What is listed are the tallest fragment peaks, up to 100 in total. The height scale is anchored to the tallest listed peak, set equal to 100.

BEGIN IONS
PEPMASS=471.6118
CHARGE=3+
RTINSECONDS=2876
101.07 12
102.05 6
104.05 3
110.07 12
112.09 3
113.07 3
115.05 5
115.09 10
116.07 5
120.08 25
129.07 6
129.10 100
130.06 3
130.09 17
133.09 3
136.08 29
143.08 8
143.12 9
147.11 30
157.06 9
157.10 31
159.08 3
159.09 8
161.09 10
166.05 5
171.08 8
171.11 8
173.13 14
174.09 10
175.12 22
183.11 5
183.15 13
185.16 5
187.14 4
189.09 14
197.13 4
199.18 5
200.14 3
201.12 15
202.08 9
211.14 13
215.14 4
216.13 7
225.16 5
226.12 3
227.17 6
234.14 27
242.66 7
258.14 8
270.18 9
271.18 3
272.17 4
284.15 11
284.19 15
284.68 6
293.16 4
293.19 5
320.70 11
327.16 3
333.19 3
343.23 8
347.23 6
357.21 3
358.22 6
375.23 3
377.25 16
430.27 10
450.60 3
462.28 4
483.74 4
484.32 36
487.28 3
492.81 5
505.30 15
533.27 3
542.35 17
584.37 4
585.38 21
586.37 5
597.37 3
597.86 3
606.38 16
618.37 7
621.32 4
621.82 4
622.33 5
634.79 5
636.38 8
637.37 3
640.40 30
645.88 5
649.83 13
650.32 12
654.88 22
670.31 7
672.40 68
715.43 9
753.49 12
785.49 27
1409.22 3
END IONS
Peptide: NSQVRLPLGTLSK
Reliability: firm, 99%
Formula: C61H109N19O19
Calculated mass: 1411.8147 Da
Precursor error: -0.8 ppm
Bonds covered: 10 of 12
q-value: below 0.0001
Organism: Homo sapiens
Measured neutral mass: 1411.814 Da
Order not fixed by the main ion series: N1-S2, G9-T10
Fragment annotation:
- y1-H2O+, 129.10
- y1+, 147.11
- y2+, 234.14
- y10++, 542.35
- y1-NH3+, 130.09
- y11++, 606.38
- y5+, 505.30
- imm Q, 101.07
- b5-H2O++, 284.15
- a2+, 174.09
- y4-H2O+, 430.27
- b2+, 202.08
- y7+, 715.43
- y2-H2O+, 216.13
- y6+, 618.37
- y7++, 358.22
- y3+, 347.23
- y9++, 492.81
- b5++, 293.16
- y11-NH3++, 597.86
- imm R-NH3, 112.09
- y5-H2O+, 487.28
- y11-H2O++, 597.37

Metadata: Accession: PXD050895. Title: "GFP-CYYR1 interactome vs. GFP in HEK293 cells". Material from Homo sapiens was analysed. Recorded for this sample: strain: HEK293; material: cell lysate; extract: GFP-Trap affinity pull-down. Peptides were generated by digestion with trypsin. Tandem mass spectra were obtained on Q Exactive HF-X by means of HCD fragmentation.